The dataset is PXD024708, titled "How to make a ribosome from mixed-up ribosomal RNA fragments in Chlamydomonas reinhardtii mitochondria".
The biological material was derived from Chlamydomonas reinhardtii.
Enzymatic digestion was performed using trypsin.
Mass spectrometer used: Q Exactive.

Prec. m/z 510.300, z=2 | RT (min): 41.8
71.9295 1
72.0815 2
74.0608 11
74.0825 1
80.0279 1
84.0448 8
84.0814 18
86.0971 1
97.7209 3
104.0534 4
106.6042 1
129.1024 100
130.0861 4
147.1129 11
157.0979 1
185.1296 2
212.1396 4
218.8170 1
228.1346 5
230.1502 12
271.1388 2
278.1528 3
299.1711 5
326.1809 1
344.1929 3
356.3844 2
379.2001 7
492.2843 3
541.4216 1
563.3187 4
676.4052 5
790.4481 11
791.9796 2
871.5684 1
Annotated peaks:
- a1, 74.06
- imm(K-17), 84.08
- imm(L/I), 86.10
- imm(M), 104.05
- y1-18, 129.10
- y1-17, 130.09
- y1, 147.11
- b2-18, 212.14
- b2, 230.15
- y2, 278.15
- internal NLA, 299.17
- b3-18, 326.18
- b3, 344.19
- y3, 379.20
- y4, 492.28
- y5, 563.32
- y6, 676.41
- y7, 790.45
Assignment: TKNLALTMK
Estimated confidence: 99%
Modifications: none
Molecular formula: C44H82N12O13S
Theoretical neutral mass: 1018.5845 Da
Bonds covered: 7 of 8
Source protein: Uncharacterized protein (CHLRE_16g684950v5, A8IS96)
Species: Chlamydomonas reinhardtii
Neutral mass: 1018.585 Da
Stretches of unproven order: T1-K2